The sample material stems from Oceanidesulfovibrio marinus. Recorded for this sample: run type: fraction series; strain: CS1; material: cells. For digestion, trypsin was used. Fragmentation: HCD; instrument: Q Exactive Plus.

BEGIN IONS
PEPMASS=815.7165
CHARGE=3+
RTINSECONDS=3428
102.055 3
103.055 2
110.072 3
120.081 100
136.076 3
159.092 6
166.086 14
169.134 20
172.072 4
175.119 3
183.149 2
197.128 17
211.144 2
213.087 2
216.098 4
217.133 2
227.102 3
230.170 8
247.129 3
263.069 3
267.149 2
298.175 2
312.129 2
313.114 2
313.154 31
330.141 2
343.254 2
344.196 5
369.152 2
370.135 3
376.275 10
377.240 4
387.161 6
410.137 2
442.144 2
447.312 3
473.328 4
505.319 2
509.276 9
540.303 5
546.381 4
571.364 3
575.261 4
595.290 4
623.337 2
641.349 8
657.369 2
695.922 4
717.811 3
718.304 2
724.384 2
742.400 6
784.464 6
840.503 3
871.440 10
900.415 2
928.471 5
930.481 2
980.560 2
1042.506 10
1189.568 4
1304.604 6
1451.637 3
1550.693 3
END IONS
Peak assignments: y1 at 166.086, y2 at 313.154, y4 at 509.276, b1 at 377.240, b2 at 540.303, b3 at 641.349, b4 at 742.400, b5 at 871.440, b6 at 928.471, b7 at 1042.506, b8 at 1189.568, b9 at 1304.604, b10 at 1451.637, b11 at 1550.693, b3-H2O at 623.337, b4-H2O at 724.384, int. PV-CO at 169.134, int. GN at 172.072, int. PV at 197.128, int. NT at 216.098, int. DM(ox) at 263.069, int. TPV at 298.175, int. NNT-H2O at 312.129, int. NNT at 330.141, int. PVF at 344.196, int. GNNT at 387.161, int. FDM(ox) at 410.137, imm E at 102.055, imm F at 120.081, imm Y at 136.076, whole tag at 230.170
Match: (tmt)-FYTTEGNFDM(ox)VGNNTPVFF [99%]
Mods: a TMT 6/10/11-plex tag on the N-terminus and oxidation on M10 | Theoretical neutral mass: 2444.1198 Da | Error: +3.2 ppm | Explained intensity: 74% | Cleavages seen: 14 of 18 | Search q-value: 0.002 | Measured neutral mass: 2444.128 Da | Specificity: one end was not made by the enzyme | Residues whose order the peaks leave open: G12-T15, P16-V17